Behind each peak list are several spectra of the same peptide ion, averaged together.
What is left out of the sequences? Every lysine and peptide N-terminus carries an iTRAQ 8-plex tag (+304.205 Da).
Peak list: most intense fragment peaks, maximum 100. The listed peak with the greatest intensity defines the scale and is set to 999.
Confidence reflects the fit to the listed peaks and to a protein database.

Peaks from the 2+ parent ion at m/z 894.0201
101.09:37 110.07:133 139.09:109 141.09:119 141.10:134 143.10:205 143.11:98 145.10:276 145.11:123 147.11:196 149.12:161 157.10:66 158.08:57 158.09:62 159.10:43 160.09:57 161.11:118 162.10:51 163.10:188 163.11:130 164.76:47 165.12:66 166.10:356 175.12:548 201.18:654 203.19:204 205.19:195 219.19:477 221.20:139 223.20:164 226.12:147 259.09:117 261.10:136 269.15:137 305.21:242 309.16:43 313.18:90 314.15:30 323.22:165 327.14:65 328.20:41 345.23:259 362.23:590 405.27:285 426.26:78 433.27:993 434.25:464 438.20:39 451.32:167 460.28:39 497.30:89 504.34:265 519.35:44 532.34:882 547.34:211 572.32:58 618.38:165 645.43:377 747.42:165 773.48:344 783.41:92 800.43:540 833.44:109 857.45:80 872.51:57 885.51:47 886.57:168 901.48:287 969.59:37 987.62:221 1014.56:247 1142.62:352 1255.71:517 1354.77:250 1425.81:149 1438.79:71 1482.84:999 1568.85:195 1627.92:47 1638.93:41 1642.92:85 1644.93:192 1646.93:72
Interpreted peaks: 175.12 y1, 345.23 y3, 800.43 y7, 901.48 y8, 1014.56 y9, 1142.62 y10, 1255.71 y11, 1354.77 y12, 1425.81 y13, 362.23 b1, 433.27 b2, 532.34 b3, 645.43 b4, 773.48 b5, 886.57 b6, 987.62 b7, 158.09 y1-NH3, 328.20 y3-NH3, 783.41 y7-NH3, 969.59 b7-H2O, 405.27 a2, 504.34 a3, 885.51 p-NH3++, 226.12 int PQ, 305.21 whole tag
Best match: GAVIQLTPQTEAVR (0.99)
Molecular formula: C71[13C]7H135N22[15N]O24 | Calculated monoisotopic mass: 1786.0256 Da | Matched intensity: 47% | Backbone bonds with an ion: 9 of 13 | Species: Escherichia coli | Residues whose order the peaks leave open: P8-E11, A12-V13

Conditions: Species: Escherichia coli. Which fragmentation method? HCD.